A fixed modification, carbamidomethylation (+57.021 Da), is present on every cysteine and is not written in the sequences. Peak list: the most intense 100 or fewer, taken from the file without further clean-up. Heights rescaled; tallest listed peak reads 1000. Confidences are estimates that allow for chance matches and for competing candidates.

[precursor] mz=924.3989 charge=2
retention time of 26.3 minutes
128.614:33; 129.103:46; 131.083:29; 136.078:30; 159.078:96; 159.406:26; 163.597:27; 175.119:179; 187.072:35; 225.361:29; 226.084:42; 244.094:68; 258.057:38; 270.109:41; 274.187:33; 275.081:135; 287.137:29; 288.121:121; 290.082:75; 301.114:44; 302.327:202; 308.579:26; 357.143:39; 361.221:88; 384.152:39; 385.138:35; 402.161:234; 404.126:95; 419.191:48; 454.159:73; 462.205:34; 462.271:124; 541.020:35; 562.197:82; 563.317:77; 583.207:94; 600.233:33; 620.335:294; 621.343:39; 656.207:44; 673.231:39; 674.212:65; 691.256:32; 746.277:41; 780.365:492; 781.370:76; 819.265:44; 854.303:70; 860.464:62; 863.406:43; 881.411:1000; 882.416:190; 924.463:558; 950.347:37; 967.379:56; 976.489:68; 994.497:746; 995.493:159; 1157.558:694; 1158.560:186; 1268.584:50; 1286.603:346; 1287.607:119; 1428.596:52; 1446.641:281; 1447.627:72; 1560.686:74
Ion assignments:
mz,ion
175.119,y1+
274.187,y2+
361.221,y3+
462.271,y4+
563.317,y5+
620.335,y6+
780.365,y7+
881.411,y8+
994.497,y9+
1157.558,y10+
1286.603,y11+
1446.641,y12+
1560.686,y13+
159.078,b2+
288.121,b3+
402.161,b4+
562.197,b5+
854.303,b7+
967.379,b8+
863.406,y8-H2O+
976.489,y9-H2O+
1268.584,y11-H2O+
1428.596,y12-H2O+
270.109,b3-H2O+
384.152,b4-H2O+
385.138,b4-NH3+
673.231,b6-H2O+
674.212,b6-NH3+
950.347,b8-NH3+
131.083,a2+
187.072,internal-GE
226.084,internal-EN-H2O
244.094,internal-EN
275.081,internal-NC
290.082,internal-CE
301.114,internal-GEN
404.126,internal-ENC
136.078,Y immonium
621.343,y6+ M+1
781.370,y7+ M+1
882.416,y8+ M+1
995.493,y9+ M+1
1158.560,y10+ M+1
1287.607,y11+ M+1
Ranking:
1. TGENCEYLTCGTTSVR - 99%
Modified residues: only the fixed ones; Calculated monoisotopic mass: 1846.7826 Da; Cleavages seen: 14 of 15; Neutral mass: 1846.783 Da; Order not shown by the fragments: T1-G2

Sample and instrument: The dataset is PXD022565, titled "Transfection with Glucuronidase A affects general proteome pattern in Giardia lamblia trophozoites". This sample is of Giardia duodenalis assemblage B origin. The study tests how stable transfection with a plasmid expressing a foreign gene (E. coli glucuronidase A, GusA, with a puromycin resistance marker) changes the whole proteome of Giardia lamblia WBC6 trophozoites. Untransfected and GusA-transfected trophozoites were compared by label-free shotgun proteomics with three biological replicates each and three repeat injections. Conditions of this sample: strain: WBC6; material: trophozoites; genotype: wild type (untransfected); medium: modified TYI-S-33. For digestion, trypsin was used. Instrument: Q Exactive HF; fragmentation: HCD.